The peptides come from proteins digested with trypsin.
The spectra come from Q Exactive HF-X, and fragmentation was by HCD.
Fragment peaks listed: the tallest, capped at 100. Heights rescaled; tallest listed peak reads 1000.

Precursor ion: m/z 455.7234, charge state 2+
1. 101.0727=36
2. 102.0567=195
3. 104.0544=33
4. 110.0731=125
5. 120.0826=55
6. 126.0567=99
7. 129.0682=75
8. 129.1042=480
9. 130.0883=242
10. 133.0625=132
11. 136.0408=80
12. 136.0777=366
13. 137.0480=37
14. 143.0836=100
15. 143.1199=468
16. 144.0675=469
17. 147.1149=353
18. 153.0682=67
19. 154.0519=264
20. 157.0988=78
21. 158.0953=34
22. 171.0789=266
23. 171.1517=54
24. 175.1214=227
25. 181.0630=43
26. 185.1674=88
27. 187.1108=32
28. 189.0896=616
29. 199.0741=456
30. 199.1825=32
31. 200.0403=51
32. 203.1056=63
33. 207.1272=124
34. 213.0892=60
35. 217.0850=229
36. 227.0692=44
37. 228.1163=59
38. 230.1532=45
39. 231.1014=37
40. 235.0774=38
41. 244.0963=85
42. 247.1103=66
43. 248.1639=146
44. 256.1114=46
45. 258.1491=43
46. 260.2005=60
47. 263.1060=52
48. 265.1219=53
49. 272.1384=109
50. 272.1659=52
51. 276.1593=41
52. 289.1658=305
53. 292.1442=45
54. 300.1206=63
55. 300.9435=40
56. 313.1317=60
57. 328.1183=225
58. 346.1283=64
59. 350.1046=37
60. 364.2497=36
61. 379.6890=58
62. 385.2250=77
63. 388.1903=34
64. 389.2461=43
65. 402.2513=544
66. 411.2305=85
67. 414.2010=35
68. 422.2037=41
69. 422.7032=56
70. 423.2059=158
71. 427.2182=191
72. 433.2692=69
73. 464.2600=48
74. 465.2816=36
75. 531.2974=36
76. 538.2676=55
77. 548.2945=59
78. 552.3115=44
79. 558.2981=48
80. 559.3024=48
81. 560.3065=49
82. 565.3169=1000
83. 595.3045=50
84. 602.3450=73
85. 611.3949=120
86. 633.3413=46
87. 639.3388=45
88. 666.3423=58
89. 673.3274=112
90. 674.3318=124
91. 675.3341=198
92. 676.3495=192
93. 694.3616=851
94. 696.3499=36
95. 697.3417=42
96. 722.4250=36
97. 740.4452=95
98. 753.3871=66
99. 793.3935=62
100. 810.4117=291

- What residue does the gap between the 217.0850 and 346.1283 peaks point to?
  The match is glutamate (E): gap 129.0433, residue mass 129.0426.

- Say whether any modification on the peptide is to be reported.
  No reportable modification.

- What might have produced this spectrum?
  1. DTEYLNR, probability 99%

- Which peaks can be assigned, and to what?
  102.0567 is imm E | 136.0777 is imm Y | 158.0953 is y1-NH3 | 175.1214 is y1 | 189.0896 is a2 | 199.0741 is b2-H2O | 217.0850 is b2 | 272.1384 is y2-NH3 | 289.1658 is y2 | 328.1183 is b3-H2O | 346.1283 is b3 | 385.2250 is y3-NH3 | 402.2513 is y3 | 548.2945 is y4-NH3 | 565.3169 is y4 | 676.3495 is y5-H2O | 694.3616 is y5
Apparently also in the isolation window: SM(ox)DFYTK, charge 2, m/z 454.20; its peaks: 147.1149 is y1 | 235.0774 is b2 | 248.1639 is y2 | 350.1046 is b3 | 411.2305 is y3 | 558.2981 is y4 | 673.3274 is y5